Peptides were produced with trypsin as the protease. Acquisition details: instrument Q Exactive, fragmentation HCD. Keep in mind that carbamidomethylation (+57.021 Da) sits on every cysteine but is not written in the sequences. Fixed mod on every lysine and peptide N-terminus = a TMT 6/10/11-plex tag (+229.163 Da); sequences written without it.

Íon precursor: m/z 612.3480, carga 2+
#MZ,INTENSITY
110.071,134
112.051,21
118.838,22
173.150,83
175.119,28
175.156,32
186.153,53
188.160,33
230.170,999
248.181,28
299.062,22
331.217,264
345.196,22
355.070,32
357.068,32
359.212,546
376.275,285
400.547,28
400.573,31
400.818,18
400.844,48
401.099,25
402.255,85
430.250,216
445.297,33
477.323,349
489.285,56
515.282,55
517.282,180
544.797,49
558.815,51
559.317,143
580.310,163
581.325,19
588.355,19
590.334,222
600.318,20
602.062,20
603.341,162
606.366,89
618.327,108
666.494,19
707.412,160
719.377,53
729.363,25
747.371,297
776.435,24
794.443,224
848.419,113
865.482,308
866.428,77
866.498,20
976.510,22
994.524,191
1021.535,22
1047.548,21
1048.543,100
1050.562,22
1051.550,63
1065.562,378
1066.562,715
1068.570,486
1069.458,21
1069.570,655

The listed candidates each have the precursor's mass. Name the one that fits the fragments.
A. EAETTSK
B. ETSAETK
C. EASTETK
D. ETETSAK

Choice C (EASTETK). Tally of matched b and y ions: 6 for A, 8 for B, 12 for C and 4 for D.

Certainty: 99%
Fragment ions: tag ion 230.170; a1 331.217; b1 359.212; y1 376.275; a2 402.255; b2 430.250; y2 477.323; a3 489.285; b3 517.282; y3-H2O 588.355; a4 590.334; b4-H2O 600.318; precursor-H2O(2+) 603.341; y3 606.366; b4 618.327; y4 707.412; a5 719.377; b5-H2O 729.363; b5 747.371; y5-H2O 776.435; y5 794.443; b6 848.419; y6 865.482